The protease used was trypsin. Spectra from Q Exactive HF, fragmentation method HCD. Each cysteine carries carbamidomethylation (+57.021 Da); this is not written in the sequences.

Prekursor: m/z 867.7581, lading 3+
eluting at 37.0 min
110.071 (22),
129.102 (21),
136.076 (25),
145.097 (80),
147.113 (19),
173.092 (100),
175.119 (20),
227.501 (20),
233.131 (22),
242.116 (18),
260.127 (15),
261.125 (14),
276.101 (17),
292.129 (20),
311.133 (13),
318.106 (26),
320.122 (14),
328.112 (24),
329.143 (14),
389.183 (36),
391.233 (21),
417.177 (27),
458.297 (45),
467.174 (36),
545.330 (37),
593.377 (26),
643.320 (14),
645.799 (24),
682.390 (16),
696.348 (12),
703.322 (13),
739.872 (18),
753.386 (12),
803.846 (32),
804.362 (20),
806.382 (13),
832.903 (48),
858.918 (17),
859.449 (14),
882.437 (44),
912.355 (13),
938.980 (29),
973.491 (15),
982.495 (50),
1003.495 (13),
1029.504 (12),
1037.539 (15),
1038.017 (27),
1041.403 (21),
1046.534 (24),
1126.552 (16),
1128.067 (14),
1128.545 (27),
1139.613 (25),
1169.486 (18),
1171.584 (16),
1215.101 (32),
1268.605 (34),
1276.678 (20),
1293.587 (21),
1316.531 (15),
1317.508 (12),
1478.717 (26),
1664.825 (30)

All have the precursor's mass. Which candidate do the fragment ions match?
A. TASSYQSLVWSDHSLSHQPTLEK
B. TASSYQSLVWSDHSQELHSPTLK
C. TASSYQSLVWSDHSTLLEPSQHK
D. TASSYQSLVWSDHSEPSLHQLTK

B, peptide TASSYQSLVWSDHSQELHSPTLK.

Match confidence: 0.99
Peak identities: y1 147.113 | y4 458.297 | y5 545.330 | y6 682.390 | y10 1139.613 | y11 1276.678 | y12^2 696.348 | y13 1478.717 | y13^2 739.872 | y14 1664.825 | y14^2 832.903 | y15^2 882.437 | y16^2 938.980 | y17^2 982.495 | y18^2 1046.534 | y19^2 1128.067 | y20^2 1171.584 | y21^2 1215.101 | b2 173.092 | b3 260.127 | y1-H2O 129.102 | y17-H2O^2 973.491 | y18-H2O^2 1037.539 | y18-NH3^2 1038.017 | b3-H2O 242.116 | b4-H2O 329.143 | a2 145.097 | internal YQ 292.129 | immonium H 110.071 | immonium Y 136.076